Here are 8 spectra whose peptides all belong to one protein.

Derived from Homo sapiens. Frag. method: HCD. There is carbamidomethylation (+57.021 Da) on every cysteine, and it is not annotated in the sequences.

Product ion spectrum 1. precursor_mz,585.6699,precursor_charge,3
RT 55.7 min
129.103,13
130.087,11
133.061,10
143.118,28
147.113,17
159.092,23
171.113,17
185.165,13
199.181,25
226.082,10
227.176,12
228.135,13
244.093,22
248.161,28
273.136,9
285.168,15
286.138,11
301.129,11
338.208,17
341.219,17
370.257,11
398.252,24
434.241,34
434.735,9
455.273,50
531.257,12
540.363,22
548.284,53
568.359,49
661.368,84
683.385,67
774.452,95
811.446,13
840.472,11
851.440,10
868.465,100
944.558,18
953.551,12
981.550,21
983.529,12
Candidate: RQLGLDQGILLNWTK, 0.99
Identified fragments: {"b8": 868.465, "y6": 774.452, "y5": 661.368, "b6": 683.385, "y4": 548.284, "b4": 455.273, "b5": 568.359, "y3": 434.241, "int(LG-CO)": 143.118, "y2": 248.161, "int(IL-CO)": 199.181, "b3": 398.252, "imm W": 159.092, "int(DQ)": 244.093, "a5": 540.363, "b9": 981.550, "y8": 944.558, "y1": 147.113, "int(LG)": 171.113, "int(LLN)": 341.219, "b2": 285.168, "y1-H2O": 129.103, "b7": 811.446, "int(LN)": 228.135, "int(IL)": 227.176, "a9": 953.551, "y4-NH3": 531.257, "a8": 840.472, "y1-NH3": 130.087, "int(NW)": 301.129, "int(GLD)": 286.138, "a3": 370.257, "b8-NH3": 851.440, "int(NW-CO)": 273.136, "b8(2+)": 434.735}

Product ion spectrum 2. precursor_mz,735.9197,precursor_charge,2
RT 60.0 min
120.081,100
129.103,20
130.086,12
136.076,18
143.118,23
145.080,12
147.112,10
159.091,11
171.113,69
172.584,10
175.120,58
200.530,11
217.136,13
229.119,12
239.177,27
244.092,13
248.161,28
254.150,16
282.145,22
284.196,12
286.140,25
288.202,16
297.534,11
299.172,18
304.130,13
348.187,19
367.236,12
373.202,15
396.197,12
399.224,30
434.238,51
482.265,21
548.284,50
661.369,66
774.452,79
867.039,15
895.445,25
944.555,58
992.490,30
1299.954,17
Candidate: LGLDQGILLNWTK, 0.99
Identified fragments: {"y6": 774.452, "b2": 171.113, "y5": 661.369, "y8": 944.555, "y3": 434.238, "y4": 548.284, "b4": 399.224, "y2": 248.161, "int(GLD)": 286.140, "a2": 143.118, "y1-H2O": 129.103, "int(QGI)": 299.172, "int(DQ)": 244.092, "b3": 284.196, "y1-NH3": 130.086, "int(LD)": 229.119, "imm W": 159.091, "y1": 147.112}

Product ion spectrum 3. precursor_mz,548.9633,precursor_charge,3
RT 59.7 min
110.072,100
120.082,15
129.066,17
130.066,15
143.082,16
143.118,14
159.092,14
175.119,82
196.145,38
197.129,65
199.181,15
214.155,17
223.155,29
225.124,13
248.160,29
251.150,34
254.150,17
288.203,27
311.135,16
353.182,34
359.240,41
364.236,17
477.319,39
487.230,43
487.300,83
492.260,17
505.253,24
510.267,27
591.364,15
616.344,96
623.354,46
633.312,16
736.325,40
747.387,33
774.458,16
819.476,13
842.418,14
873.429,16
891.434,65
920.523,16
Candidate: QIQASLLGSMEQALR, 0.99
Identified fragments: {"y5": 616.344, "y4": 487.300, "y1": 175.119, "y8": 891.434, "b6-H2O": 623.354, "y3": 359.240, "b3-NH3": 353.182, "y6": 747.387, "y2": 288.203, "b5-H2O": 510.267, "a2": 214.155, "y8-H2O": 873.429, "b2-NH3": 225.124}

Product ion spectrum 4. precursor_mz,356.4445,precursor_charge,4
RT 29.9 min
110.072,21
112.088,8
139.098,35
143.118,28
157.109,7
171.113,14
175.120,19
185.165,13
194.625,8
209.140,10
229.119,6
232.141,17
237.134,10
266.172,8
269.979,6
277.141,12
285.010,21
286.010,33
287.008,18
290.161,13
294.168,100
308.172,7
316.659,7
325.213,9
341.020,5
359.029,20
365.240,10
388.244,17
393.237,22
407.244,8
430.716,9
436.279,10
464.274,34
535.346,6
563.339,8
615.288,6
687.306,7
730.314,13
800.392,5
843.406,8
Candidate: RHVAVLDEDRGR, 0.99
Identified fragments: {"b2": 294.168, "b4": 464.274, "int(VA-CO)": 143.118, "b3": 393.237, "imm H": 110.072, "y1": 175.120, "y2": 232.141, "y3": 388.244, "int(VA)": 171.113, "y6-NH3": 730.314, "b2-NH3": 277.141, "int(HV-CO)": 209.140, "a3": 365.240, "a4": 436.279, "int(HV)": 237.134, "y7(2+)": 430.716, "a2": 266.172, "y3(2+)": 194.625, "imm R-NH3": 112.088, "b5": 563.339, "int(HVAV)": 407.244, "int(HVA)": 308.172, "y5(2+)": 316.659, "y1-H2O": 157.109, "int(LD)": 229.119, "a5": 535.346, "y5-NH3": 615.288}

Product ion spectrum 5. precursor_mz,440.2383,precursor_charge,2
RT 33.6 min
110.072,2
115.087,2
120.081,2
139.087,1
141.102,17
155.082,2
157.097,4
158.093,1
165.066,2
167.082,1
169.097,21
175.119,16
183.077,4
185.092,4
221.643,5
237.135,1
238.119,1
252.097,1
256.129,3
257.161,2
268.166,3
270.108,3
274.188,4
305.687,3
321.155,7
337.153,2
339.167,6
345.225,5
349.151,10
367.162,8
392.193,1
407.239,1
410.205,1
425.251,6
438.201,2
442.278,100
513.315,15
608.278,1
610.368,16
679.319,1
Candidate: (-17.03)-QASPAPAVR, 0.99
Identified fragments: {"y4": 442.278, "int(PA)": 169.097, "int(PA-CO)": 141.102, "y6": 610.368, "y1": 175.119, "y5": 513.315, "b4-H2O": 349.151, "b4": 367.162, "a4": 339.167, "y4-NH3": 425.251, "y3": 345.225, "y4(2+)": 221.643, "int(SP-CO)": 157.097, "int(SP)": 185.092, "b2": 183.077, "y2": 274.188, "b3": 270.108, "int(ASP)": 256.129, "y6(2+)": 305.687, "int(PAV)": 268.166, "y5(2+)": 257.161, "a2": 155.082, "b5": 438.201, "b2-H2O": 165.066, "y1-NH3": 158.093, "int(ASP-H2O)": 238.119, "int(SP-H2O)": 167.082, "a5": 410.205, "b3-H2O": 252.097}

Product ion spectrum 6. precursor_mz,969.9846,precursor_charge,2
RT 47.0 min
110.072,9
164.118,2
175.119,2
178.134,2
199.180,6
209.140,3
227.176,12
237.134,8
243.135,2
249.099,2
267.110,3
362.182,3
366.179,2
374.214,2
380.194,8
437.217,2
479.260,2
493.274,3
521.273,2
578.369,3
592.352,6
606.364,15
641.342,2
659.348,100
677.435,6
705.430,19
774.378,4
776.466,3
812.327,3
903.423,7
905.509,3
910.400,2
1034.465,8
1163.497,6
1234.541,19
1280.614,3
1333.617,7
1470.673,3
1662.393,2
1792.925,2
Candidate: ILLEHVAEMEDPSTGAAR, 0.99
Identified fragments: {"y7": 659.348, "y12": 1234.541, "b6": 705.430, "b5": 606.364, "b2": 227.176, "imm H": 110.072, "int(HV)": 237.134, "y10": 1034.465, "int(LEH)": 380.194, "y13": 1333.617, "y9": 903.423, "a2": 199.180, "a6": 677.435, "y11": 1163.497, "y8": 774.378, "int(EH)": 267.110, "y14": 1470.673, "a5": 578.369, "b8": 905.509, "int(LLEH)": 493.274, "int(LEH-H2O)": 362.182, "b7": 776.466, "int(HV-CO)": 209.140, "b11": 1280.614, "int(EH-H2O)": 249.099, "y4": 374.214, "y1": 175.119, "int(EHV)": 366.179, "int(LEHV)": 479.260, "y7-H2O": 641.342, "int(LE)": 243.135, "int(EHVA)": 437.217}

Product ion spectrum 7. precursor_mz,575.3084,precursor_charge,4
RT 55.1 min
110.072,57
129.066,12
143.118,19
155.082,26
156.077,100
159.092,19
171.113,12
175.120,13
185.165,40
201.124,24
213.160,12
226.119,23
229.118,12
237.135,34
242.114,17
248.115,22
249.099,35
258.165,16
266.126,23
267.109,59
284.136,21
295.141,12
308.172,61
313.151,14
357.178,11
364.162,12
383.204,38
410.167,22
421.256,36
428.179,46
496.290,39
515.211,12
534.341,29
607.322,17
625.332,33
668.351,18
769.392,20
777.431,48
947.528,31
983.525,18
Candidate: VHAILQDLGLSPGASDVELVQH, 0.99
Identified fragments: {"y1": 156.077, "b3": 308.172, "y2-NH3": 267.109, "imm H": 110.072, "b7": 777.431, "int(PGASD)": 428.179, "int(LV-CO)": 185.165, "y4": 496.290, "y3": 383.204, "b4": 421.256, "b2": 237.135, "y5": 625.332, "b9": 947.528, "b5": 534.341, "int(PG)": 155.082, "int(LS)": 201.124, "int(PGA)": 226.119, "y2-H2O": 266.126, "y2": 284.136, "int(LG-CO)": 143.118, "int(SPG)": 242.114, "y5-H2O": 607.322, "int(SPGA)": 313.151, "int(DL)": 229.118, "int(LV)": 213.160, "int(GA)": 129.066, "int(LG)": 171.113, "int(LQD)": 357.178}

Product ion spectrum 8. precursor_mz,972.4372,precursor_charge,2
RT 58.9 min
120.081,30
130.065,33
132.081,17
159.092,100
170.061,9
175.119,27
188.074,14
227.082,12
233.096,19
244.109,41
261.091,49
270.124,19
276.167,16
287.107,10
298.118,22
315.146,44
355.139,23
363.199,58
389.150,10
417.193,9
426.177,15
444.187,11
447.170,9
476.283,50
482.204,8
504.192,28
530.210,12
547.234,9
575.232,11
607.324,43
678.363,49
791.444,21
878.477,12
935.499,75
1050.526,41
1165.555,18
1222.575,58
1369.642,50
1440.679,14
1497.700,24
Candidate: MEWGAFGDDGSLAMLSTR, 0.99
Identified fragments: {"imm W": 159.092, "y9": 935.499, "y3": 363.199, "y12": 1222.575, "y13": 1369.642, "y4": 476.283, "y6": 678.363, "b2": 261.091, "int(WGA)": 315.146, "y5": 607.324, "int(WG)": 244.109, "y10": 1050.526, "imm F": 120.081, "b4": 504.192, "y1": 175.119, "y15": 1497.700, "y7": 791.444, "a2": 233.096, "y11": 1165.555, "y2": 276.167, "y14": 1440.679, "y8": 878.477, "b5": 575.232, "int(EWGA)": 444.187, "b3": 447.170, "a5": 547.234}

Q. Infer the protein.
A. Hexokinase-3 (HK3, P52790).

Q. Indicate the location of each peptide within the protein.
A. QIQASLLGSMEQALR (49-63), QASPAPAVR (65-73), RHVAVLDEDRGR (256-267), ILLEHVAEMEDPSTGAAR (347-364), VHAILQDLGLSPGASDVELVQH (365-386), RQLGLDQGILLNWTK (613-627), LGLDQGILLNWTK (615-627), MEWGAFGDDGSLAMLSTR (713-730).

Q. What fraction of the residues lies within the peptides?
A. covered=109; length=923 residues; coverage=12%